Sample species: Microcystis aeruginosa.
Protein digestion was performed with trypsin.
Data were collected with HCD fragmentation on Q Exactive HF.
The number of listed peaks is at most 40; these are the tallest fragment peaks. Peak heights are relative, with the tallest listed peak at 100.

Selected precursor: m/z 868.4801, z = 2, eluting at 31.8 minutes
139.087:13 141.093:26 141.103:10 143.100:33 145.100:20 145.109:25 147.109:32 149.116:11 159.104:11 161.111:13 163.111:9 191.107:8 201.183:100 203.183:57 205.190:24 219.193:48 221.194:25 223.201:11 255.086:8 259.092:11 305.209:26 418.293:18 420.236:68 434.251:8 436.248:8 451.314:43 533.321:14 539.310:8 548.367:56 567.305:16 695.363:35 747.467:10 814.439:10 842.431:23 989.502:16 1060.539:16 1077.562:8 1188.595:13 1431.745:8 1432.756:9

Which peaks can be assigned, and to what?
* 420.236 = b1+
* 548.367 = y2+
* 451.314 = y1+
* 695.363 = b3+
* 305.209 = tag ion
* 842.431 = b4+
* 989.502 = b5+
* 567.305 = b2+
* 1060.539 = b6+
* 1188.595 = b7+
* 747.467 = y4+
* 814.439 = a4+
* 539.310 = a2+

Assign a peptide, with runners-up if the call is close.
* [+304.2054]-DFQFFAQPK[+304.2054] (confidence 0.99)

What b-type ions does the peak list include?
b1, b2, b3, b4, b5, b6 and b7.